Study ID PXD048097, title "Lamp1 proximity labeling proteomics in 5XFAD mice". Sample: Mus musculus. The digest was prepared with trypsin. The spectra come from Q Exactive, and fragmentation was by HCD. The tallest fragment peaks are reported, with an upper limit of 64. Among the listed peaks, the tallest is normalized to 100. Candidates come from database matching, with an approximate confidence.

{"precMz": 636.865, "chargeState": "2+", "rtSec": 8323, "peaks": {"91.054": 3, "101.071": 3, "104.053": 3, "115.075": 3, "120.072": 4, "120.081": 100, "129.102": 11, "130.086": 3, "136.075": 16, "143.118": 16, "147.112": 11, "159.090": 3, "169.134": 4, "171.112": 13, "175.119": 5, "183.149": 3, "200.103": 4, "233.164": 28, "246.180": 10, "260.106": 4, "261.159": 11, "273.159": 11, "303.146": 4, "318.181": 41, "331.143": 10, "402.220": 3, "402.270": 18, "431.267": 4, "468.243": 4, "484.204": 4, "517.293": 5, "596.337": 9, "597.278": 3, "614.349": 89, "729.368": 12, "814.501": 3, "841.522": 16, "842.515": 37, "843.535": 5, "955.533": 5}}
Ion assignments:
ion	m/z
y_1	147.11
y_2	246.18
y_4	402.27
y_5	517.29
y_6	614.35
y_7	729.37
y_9	955.53
b_2	171.11
b_3	318.18
b_4	431.27
y_1-18	129.10
y_1-17	130.09
a_2	143.12
LF-28 internal	233.16
LF internal	261.16
PN[+0.9840]GVV internal	468.24
immonium F	120.08
Call: GLFIIDPN[+0.9840]GVVK, very high, 99%
Calculated mass: 1271.7125 Da
Explained intensity: 70%
Cleavages seen: 9 of 11
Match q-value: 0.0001
Measured neutral mass: 1271.715 Da